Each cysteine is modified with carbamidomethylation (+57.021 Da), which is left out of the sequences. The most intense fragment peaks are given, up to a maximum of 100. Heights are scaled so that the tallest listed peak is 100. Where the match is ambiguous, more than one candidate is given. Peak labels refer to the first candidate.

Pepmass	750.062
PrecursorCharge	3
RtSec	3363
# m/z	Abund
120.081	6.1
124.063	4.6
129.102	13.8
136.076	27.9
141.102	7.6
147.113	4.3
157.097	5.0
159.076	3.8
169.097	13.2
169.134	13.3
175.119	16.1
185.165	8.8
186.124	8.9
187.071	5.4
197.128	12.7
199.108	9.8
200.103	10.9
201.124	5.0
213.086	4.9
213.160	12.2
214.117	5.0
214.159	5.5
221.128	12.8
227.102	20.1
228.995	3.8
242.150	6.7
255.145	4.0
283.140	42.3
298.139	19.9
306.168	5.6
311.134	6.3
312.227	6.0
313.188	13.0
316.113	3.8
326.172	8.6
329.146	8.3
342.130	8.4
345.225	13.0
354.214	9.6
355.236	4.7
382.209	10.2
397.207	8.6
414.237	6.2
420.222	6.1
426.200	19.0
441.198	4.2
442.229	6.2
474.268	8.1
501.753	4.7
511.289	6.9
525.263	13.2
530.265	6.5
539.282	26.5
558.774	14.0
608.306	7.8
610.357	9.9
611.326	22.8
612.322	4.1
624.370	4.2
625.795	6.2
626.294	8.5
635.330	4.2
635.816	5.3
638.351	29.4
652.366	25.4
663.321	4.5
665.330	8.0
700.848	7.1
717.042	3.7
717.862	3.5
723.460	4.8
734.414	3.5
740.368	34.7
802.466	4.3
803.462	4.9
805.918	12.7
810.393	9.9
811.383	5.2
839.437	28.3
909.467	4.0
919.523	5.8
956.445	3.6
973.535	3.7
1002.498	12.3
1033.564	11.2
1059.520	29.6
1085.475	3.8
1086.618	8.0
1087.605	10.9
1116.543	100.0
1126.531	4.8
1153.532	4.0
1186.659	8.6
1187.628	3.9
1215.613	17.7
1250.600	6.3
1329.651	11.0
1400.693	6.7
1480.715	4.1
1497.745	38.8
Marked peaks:
175.12: y1 +R
345.23: y3 +GI
474.27: y4 +E
611.33: y5 +H
306.17: y5(2+)
740.37: y6 +E
839.44: y7 +V
420.22: y7(2+)
1002.50: y8 +Y
501.75: y8(2+)
1059.52: y9 +G
530.27: y9(2+)
1116.54: y10 +G
558.77: y10(2+)
1215.61: y11 +V
608.31: y11(2+)
1329.65: y12 +N
665.33: y12(2+)
1400.69: y13 +A
700.85: y13(2+)
1497.75: y14 +P
805.92: y15(2+) +I
717.04: y20(3+)
197.13: b2 +VP
326.17: b3 +E
397.21: b4 +A
525.26: b5 +Q
638.35: b6 +L
919.52: b9 +IPA
1033.56: b10 +N
1480.72: y14-17
734.41: b7-17
169.13: a2
610.36: a6
129.10: internal VG-28
141.10: internal PA-28
157.10: internal VG
159.08: internal EG-28
169.10: internal PA
186.12: internal NV-28
187.07: internal EG
199.11: internal PE-28
200.10: internal AQ
214.12: internal NV
227.10: internal PE
242.15: internal QL
283.14: internal PAN
298.14: internal PEA
311.13: internal EAQ-18
313.19: internal AQL
329.15: internal EAQ
355.24: internal QLI
382.21: internal PANV
426.20: internal PEAQ
442.23: internal EAQL
539.28: internal PEAQL
652.37: internal PEAQLI
136.08: Y immonium
Call: VPEAQLIPANVGGYVEHEGIR (confidence 99%)
Mods: none; Molecular formula: C100H158N28O31; Bond coverage: 19 of 20; Order not shown by the fragments: G19-I20

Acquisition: The sample: organism: Metallosphaera javensis; material: whole cells; treatment: none (host monoculture). Proteins were cut into peptides with trypsin. Run on Orbitrap Exploris 480, fragmented with HCD.